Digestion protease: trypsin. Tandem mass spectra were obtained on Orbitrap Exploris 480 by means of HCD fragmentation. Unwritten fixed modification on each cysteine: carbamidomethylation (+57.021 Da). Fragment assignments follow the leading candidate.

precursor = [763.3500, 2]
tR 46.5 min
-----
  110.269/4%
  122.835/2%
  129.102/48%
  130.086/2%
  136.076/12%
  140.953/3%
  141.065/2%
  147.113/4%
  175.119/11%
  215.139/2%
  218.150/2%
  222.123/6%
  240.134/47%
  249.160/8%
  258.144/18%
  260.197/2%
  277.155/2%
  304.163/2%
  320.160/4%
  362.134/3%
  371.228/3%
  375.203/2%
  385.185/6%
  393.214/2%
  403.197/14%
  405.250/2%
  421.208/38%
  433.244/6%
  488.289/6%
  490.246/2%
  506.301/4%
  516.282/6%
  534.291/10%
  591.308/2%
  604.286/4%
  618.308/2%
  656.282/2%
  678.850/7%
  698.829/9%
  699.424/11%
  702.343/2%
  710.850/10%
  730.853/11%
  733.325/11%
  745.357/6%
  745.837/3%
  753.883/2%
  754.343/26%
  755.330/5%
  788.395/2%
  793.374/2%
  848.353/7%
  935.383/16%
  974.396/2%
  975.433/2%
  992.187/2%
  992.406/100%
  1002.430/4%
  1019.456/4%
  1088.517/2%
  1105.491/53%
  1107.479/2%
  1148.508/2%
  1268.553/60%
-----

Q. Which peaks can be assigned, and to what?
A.
mz,ion
175.119,y1 +R
304.163,y2 +E
604.286,y4 +NW
733.325,y5 +E
848.353,y6 +D
935.383,y7 +S
992.406,y8 +G
1105.491,y9 +I
1268.553,y10 +Y
698.829,y11^2 +K
258.144,b2 +EK
421.208,b3 +Y
534.291,b4 +I
591.308,b5 +G
793.374,b7 +SD
974.396,y8-H2O
240.134,b2-H2O
403.197,b3-H2O
516.282,b4-H2O
393.214,a3
506.301,a4
754.343,precursor-H2O^2
249.160,internal-YI-CO
277.155,internal-YI
405.250,internal-KYI
136.076,imm Y

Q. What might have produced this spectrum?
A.
- EKYIGSDENWER [very high, 99%]

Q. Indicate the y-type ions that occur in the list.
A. y1, y2, y4, y5, y6, y7, y8, y9, y10 and y11.